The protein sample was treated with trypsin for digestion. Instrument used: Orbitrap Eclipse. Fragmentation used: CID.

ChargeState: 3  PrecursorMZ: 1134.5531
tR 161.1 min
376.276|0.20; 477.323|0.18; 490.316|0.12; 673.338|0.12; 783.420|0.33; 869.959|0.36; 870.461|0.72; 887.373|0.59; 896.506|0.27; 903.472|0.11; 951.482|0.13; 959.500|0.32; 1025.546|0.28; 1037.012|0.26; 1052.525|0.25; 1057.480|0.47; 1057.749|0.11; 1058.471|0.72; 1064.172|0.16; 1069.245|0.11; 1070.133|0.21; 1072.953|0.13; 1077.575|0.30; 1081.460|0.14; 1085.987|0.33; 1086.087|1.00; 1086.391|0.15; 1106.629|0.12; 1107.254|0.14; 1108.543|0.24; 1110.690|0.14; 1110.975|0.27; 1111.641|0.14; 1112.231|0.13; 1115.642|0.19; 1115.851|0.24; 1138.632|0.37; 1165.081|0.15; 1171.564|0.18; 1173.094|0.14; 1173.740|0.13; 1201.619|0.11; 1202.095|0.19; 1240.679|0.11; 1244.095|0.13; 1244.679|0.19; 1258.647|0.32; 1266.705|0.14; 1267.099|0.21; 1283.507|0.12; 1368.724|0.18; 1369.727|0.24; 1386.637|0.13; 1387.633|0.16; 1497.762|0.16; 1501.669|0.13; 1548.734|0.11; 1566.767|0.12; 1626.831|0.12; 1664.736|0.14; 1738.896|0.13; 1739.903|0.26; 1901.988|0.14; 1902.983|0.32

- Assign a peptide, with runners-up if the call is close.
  {"(tmt)-DNPNILEITEEQIYNSELGIS(ph)DDNK(tmt)": "99%"}

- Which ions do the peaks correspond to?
  887.373 = y5 | 1057.480 = y7 | 1138.632 = b8 | 783.420 = b5 | 959.500 = y7-H3PO4 | 1025.546 = b7 | 896.506 = b6 | 1739.903 = b13 isotope | 1369.727 = b10 isotope | 376.276 = y1 | 1368.724 = b10 | 1497.762 = b11 | 1387.633 = y10 isotope | 1901.988 = b14 | 1738.896 = b13 | 1386.637 = y10 | 490.316 = y2 | 1201.619 = y9-H3PO4

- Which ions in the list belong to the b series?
  b5, b6, b7, b8, b10, b11, b13 and b14.

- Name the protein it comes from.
  ethanolamine-phosphate cytidylyltransferase (PF3D7_1347700, Q8IDM2), residues 336 to 360.

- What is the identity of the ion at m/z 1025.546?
  The peak at m/z 1025.546 is the ion b7, which here means the first 7 residues (DNPNILE), charge 1+.